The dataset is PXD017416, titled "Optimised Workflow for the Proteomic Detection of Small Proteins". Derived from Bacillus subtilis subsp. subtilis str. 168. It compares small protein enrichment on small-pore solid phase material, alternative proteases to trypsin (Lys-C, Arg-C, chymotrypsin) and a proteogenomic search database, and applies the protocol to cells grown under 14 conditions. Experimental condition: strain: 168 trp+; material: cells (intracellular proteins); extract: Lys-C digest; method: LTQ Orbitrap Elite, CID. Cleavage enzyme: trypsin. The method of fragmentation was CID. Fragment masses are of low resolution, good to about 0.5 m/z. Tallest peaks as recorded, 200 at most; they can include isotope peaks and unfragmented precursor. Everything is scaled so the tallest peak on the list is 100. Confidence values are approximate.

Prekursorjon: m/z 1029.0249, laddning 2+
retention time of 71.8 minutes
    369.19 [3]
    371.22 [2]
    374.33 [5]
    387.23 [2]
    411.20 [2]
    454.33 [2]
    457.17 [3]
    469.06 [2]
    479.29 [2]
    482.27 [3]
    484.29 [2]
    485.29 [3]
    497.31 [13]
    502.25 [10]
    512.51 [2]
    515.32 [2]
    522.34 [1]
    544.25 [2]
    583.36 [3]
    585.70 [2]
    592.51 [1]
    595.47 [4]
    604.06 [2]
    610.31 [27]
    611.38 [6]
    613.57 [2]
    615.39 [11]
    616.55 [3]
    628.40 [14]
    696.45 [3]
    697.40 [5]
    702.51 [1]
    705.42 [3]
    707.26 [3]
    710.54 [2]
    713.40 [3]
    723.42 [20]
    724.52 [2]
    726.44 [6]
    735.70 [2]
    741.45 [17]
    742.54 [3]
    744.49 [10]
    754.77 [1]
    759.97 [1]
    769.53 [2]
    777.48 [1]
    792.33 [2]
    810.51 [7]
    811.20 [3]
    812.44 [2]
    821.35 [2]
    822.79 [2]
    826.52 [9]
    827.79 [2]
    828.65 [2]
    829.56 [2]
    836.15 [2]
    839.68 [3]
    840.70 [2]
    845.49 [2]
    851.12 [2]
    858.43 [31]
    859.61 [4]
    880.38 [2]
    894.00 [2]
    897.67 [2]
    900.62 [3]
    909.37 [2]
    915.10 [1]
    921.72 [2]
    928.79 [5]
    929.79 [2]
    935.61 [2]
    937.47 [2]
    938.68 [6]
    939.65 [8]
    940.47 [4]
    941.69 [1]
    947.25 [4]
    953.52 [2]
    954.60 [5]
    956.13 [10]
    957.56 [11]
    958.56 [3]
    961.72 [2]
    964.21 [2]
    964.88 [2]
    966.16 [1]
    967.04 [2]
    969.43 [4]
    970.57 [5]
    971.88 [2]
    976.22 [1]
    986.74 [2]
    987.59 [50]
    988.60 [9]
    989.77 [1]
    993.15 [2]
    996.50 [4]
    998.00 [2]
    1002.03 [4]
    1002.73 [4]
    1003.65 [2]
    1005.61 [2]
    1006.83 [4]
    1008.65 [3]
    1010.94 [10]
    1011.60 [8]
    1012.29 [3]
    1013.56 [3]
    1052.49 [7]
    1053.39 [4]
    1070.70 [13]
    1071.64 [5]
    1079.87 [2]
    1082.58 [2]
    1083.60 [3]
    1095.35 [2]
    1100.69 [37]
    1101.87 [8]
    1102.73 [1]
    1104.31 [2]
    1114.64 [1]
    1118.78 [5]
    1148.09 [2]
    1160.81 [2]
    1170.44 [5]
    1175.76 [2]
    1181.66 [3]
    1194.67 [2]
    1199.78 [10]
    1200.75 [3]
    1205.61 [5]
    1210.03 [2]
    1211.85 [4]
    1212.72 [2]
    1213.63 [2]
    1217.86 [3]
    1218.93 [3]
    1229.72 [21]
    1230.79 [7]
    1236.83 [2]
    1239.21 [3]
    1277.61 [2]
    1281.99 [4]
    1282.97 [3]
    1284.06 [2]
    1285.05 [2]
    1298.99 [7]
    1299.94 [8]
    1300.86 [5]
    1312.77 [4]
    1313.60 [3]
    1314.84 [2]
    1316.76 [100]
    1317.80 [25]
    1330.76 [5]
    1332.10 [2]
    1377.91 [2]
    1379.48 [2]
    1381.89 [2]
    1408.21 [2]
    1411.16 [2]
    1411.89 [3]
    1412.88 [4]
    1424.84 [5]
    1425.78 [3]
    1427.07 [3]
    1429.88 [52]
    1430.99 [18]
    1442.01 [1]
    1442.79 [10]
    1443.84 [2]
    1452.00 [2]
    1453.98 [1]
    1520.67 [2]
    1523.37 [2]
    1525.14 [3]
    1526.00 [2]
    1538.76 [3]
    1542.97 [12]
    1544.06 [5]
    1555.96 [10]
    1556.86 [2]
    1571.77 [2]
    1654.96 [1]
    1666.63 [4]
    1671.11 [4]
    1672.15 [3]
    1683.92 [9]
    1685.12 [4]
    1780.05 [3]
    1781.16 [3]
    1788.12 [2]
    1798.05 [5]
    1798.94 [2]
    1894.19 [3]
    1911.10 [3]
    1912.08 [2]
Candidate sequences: {"EGAEQIISEIQ[Deamidated]NQ[Deamidated]LQNLK": 0.90, "EGAEQIISEIQN[Deamidated]Q[Deamidated]LQNLK": 0.05}
Mods: deamidation on Q11 and deamidation on Q13 | Elemental formula: C87H145N23O34 | Theoretical neutral mass: 2056.0324 Da | Share of listed intensity explained: 60% | Bond coverage: 12 of 17 | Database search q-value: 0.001 | Protein's organism: Bacillus subtilis | Measured neutral mass: 2056.035 Da | Order not shown by the fragments: E1-Q5, L17-K18
Interpreted peaks for the first candidate:
mz,ion
369.19,b4-H2O
374.33,y3
497.31,b5-H2O
502.25,y4
610.31,b6-H2O
615.39,y5 or y10^2
628.40,b6
713.40,a7
723.42,b7-H2O
741.45,b7
742.54,b7 isotope
744.49,y6
810.51,b8-H2O
858.43,y7
859.61,y7 isotope
939.65,b9-H2O
957.56,b9
958.56,b9 isotope
970.57,y8-NH3
987.59,y8
988.60,y8 isotope
1070.70,b10
1071.64,b10 isotope
1100.69,y9
1101.87,y9 isotope
1181.66,b11-H2O
1199.78,b11
1200.75,b11 isotope
1229.72,y10
1230.79,y10 isotope
1316.76,y11
1317.80,y11 isotope
1411.89,y12-H2O
1412.88,y12-NH3
1424.84,b13-H2O
1429.88,y12
1430.99,y12 isotope
1442.79,b13
1443.84,b13 isotope
1538.76,b14-NH3
1542.97,y13
1544.06,y13 isotope
1555.96,b14
1556.86,b14 isotope
1683.92,b15
1798.05,b16
1798.94,b16 isotope